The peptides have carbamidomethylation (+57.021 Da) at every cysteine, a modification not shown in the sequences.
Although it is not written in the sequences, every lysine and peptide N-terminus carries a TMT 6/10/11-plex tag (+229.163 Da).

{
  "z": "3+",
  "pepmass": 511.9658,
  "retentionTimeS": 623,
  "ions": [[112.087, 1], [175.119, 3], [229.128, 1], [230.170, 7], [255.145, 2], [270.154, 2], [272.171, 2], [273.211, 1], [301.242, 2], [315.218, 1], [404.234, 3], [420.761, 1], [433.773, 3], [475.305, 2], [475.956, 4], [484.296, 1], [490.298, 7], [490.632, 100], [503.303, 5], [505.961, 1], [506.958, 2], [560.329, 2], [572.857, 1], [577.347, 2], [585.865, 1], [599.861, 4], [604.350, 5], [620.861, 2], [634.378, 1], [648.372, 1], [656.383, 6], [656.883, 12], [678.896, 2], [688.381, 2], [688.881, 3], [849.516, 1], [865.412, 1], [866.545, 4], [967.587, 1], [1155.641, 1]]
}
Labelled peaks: 175.119 is y1; 272.171 is y2; 315.218 is y3(2+); 404.234 is b2; 503.303 is b3; 604.350 is b4; 255.145 is y2-NH3; 866.545 is y6-CH4SO; 967.587 is y7-CH4SO; 475.305 is a3; 490.632 is p-CH4SO(3+); 505.961 is p-H2O(3+); 112.087 is Imm-R-NH3; 230.170 is tag ion
Best hit: SSVTPGM[Oxidation]KPR (strong)
Mods: oxidation on M7
Calculated mass: 1532.8750 Da
Mass error: +0.3 ppm
Bonds covered: 6 of 9
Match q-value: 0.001
Protein match: High mobility group protein HMG-I/HMG-Y (HMGA1, A0A8V1A865)
Neutral mass: 1532.876 Da
Residues whose order the peaks leave open: S1-S2, P5-M7

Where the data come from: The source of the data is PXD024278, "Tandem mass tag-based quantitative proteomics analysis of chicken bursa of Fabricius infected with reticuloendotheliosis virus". The material is from Gallus gallus. Experimental condition: strain: specific-pathogen-free chicken; material: bursa of Fabricius; fraction: 8. The sample was digested using trypsin. Acquisition: HCD on Q Exactive Plus.